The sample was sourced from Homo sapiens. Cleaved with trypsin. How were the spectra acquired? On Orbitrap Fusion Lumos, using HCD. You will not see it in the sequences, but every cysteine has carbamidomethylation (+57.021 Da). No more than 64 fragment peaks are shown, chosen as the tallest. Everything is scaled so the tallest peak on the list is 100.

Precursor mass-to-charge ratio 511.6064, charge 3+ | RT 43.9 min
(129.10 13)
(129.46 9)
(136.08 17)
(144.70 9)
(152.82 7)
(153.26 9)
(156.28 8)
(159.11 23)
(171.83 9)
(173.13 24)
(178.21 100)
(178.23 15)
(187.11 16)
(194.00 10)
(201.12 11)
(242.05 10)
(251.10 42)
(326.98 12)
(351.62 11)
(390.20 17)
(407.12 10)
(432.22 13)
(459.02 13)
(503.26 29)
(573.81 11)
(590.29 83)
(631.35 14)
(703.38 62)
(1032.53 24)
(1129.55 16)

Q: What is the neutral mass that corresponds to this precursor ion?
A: The value is 1531.797 Da, the product of (m/z − 1.00728) and 3.

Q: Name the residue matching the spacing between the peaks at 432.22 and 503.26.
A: The peaks are 71.04 apart, matching alanine (A) with residue mass 71.04.

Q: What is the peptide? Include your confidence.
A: VSSLNSK[+114.0429]LSAQER, probability 0.99

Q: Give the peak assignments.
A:
159.11,a2
173.13,internal SL-CO
187.11,b2
201.12,internal SL
432.22,y3
503.26,y4
573.81,y9++
590.29,y5
703.38,y6
1032.53,y8
1129.55,y9-NH3

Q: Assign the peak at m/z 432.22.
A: The ion y3 gives the peak at m/z 432.22; it corresponds to the last 3 residues (QER), charge 1+.

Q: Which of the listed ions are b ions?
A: b2.

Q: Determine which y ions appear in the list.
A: y3, y4, y5, y6, y8 and y9.